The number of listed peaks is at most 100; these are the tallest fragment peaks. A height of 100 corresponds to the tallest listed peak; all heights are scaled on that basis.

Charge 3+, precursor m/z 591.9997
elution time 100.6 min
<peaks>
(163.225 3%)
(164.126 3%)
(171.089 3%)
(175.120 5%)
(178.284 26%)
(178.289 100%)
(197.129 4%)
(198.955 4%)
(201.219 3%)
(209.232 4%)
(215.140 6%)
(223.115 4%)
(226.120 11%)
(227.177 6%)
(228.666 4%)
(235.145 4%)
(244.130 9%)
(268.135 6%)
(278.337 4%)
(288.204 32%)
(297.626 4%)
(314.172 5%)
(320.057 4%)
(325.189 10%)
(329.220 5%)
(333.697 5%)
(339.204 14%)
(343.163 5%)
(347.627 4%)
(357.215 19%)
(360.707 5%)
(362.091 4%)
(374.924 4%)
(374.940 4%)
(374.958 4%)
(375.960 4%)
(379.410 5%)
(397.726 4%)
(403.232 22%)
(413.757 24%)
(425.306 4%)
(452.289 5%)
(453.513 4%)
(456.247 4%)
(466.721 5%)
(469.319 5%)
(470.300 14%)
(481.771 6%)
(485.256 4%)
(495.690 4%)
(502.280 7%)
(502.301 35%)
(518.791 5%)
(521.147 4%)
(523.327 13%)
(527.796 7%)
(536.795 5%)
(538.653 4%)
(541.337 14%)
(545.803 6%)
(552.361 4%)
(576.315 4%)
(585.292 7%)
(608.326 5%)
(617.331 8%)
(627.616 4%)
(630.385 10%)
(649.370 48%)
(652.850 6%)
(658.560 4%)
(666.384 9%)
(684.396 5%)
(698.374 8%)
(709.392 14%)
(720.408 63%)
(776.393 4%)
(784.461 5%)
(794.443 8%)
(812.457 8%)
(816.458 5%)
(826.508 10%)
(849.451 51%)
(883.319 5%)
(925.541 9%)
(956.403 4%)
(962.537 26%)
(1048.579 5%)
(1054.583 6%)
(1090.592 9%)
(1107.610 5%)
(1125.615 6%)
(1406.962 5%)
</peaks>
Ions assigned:
175.120  y1 +R
288.204  y2 +L
403.232  y3 +D
502.301  y4 +V
649.370  y5 +F
325.189  y5(2+)
720.408  y6 +A
360.707  y6(2+)
849.451  y7 +E
962.537  y8 +L
481.771  y8(2+)
1090.592  y9 +Q
545.803  y9(2+)
617.331  y10(2+) +E[Methyl]
652.850  y11(2+) +A
709.392  y12(2+) +L
816.458  y14(2+) +TI
244.130  b3 +AAT
357.215  b4 +I
470.300  b5 +L
541.337  b6 +A
684.396  b7 +E[Methyl]
812.457  b8 +Q
925.541  b9 +L
1054.583  b10 +E
1125.615  b11 +A
536.795  y9-H2O(2+)
608.326  y10-H2O(2+)
226.120  b3-H2O
339.204  b4-H2O
452.289  b5-H2O
523.327  b6-H2O
666.384  b7-H2O
794.443  b8-H2O
1107.610  b11-H2O
329.220  a4
784.461  a8
197.129  internal TI-H2O
215.140  internal TI
227.177  internal IL
314.172  internal LEA
343.163  internal AE[Methyl]Q
456.247  internal LAE[Methyl]Q
Likeliest peptide: AATILAE[Methyl]QLEAFVDLR
Posterior probability: 90%
Monoisotopic mass: 1772.9672 Da; Matched intensity: 61%; Taxon: Escherichia coli; Observed mass: 1772.977 Da; Residues whose order the peaks leave open: none

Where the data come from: Material from Escherichia coli was analysed. Conditions of this sample: fraction: peptide SEC fraction 11. The digest was prepared with trypsin. Fragmentation: HCD; instrument: Orbitrap Fusion Lumos.